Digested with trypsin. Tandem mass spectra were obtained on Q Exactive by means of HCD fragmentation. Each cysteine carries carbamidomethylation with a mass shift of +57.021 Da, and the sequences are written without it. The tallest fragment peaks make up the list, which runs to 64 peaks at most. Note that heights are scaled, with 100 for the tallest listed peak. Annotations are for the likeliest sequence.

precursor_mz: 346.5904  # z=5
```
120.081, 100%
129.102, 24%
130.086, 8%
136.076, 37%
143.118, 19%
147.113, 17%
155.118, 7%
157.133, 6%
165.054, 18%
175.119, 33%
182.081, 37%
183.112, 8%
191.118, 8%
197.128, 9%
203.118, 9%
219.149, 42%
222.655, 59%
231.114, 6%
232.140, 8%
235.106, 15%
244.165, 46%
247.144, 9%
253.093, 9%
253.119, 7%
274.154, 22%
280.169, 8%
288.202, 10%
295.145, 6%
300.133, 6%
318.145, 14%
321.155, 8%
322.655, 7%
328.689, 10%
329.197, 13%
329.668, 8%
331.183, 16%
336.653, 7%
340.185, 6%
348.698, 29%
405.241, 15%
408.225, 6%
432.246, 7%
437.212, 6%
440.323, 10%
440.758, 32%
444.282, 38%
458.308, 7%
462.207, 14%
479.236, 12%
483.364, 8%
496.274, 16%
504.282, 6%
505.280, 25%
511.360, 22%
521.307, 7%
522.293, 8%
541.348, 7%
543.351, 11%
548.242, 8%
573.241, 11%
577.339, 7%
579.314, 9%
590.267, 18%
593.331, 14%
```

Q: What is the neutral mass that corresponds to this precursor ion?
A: 1727.916 Da [(m/z − 1.00728) × 5].

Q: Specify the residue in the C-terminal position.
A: The residue is arginine (R).

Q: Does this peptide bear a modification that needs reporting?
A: No modification to report.

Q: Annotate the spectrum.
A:
  175.119 y1
  222.655 y3(2+)
  231.114 b4-18(2+)
  280.169 y4(2+)
  295.145 b5-18(2+)
  340.185 y5-17(2+)
  348.698 y5(2+)
  405.241 y6(2+)
  432.246 y7-17(2+)
  437.212 internal ALHD
  440.758 y7(2+)
  462.207 b4-17
  479.236 b4
  496.274 y8-18(2+)
  505.280 y8(2+)
  590.267 b5-17

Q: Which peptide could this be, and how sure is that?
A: QVHNQLEALHDLRR
How sure: very strong
Runners-up: none close

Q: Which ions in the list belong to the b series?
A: b4.

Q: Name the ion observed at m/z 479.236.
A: The peak at m/z 479.236 is b4: the first 4 residues (QVHN), charge 1+.

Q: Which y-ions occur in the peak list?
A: y1, y3, y4, y5, y6, y7 and y8.

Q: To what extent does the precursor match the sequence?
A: Theoretical m/z 346.5909; mass error -1.3 ppm.